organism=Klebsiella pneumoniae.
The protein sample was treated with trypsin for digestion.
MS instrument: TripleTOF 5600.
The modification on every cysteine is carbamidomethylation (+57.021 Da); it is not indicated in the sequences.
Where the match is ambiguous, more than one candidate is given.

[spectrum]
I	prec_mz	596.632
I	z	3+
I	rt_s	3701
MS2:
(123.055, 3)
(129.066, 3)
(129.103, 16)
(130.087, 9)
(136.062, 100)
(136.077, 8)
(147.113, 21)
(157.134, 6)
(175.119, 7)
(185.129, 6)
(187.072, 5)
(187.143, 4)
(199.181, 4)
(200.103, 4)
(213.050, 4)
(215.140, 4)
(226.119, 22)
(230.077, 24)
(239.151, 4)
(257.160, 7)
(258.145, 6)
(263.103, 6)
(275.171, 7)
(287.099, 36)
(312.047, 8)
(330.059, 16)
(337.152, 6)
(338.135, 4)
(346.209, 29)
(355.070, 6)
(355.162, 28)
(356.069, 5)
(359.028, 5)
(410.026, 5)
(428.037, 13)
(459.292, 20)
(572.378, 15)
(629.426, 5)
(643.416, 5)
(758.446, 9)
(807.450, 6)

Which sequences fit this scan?
DNGLPQEEFDALIAQK
Confidence: almost certain, 99%

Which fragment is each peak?
147.113 = y1 | 275.171 = y2 | 346.209 = y3 | 459.292 = y4 | 572.378 = y5 | 643.416 = y6 | 758.446 = y7 | 230.077 = b2 | 287.099 = b3 | 129.103 = y1-18 | 130.087 = y1-17 | 257.160 = y2-18 | 258.145 = y2-17 | 213.050 = b2-17 | 337.152 = PQE-18 internal | 355.162 = PQE internal

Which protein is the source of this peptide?
Protein YhjJ, putative peptidase (yhjJ, A0A2X3BRT4), residues 363 to 378 (not unique: other genes encoding it, 9).

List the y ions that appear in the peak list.
y1, y2, y3, y4, y5, y6 and y7.

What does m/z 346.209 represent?
The peak at m/z 346.209 comes from y3, that is, the last 3 residues (AQK), charge 1+.

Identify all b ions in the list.
b2 and b3.